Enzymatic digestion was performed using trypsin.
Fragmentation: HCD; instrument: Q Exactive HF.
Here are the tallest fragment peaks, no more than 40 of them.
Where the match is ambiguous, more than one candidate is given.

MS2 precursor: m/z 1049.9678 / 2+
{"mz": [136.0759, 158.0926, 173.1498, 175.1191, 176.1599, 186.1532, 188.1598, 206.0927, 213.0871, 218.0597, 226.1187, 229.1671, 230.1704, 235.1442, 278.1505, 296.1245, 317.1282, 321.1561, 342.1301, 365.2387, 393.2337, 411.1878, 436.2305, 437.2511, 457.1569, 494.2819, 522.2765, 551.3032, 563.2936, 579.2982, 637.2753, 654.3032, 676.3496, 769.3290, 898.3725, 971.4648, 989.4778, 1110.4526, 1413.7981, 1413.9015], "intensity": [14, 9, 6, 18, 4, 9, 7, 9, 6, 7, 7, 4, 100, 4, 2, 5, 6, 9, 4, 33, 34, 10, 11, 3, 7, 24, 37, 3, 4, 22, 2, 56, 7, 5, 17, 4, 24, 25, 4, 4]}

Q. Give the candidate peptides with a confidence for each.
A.
1. (tmt)-YEGPPTDPDEDGC(cam)VYR (99%)

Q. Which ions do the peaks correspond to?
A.
136.08	imm. Y
158.09	y1-NH3
175.12	y1
213.09	internal DP
218.06	internal GC(cam)
230.17	whole tag
317.13	internal GC(cam)V
321.16	y2-NH3
342.13	internal PDE
365.24	a1
393.23	b1
411.19	internal PPTD
437.25	y3
457.16	internal DPDE
494.28	a2
522.28	b2
551.30	a3
579.30	b3
637.28	y5-NH3
654.30	y5
676.35	b4
769.33	y6
898.37	y7
971.46	b7-H2O
989.48	b7
1110.45	y9

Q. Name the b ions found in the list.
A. b1, b2, b3, b4 and b7.

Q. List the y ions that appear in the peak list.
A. y1, y3, y5, y6, y7 and y9.

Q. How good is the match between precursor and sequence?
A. Theoretical m/z 1049.9649; mass error +2.8 ppm.

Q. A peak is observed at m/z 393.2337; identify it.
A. You are looking at b1 at m/z 393.2337, which corresponds to the first residue (Y), charge 1+.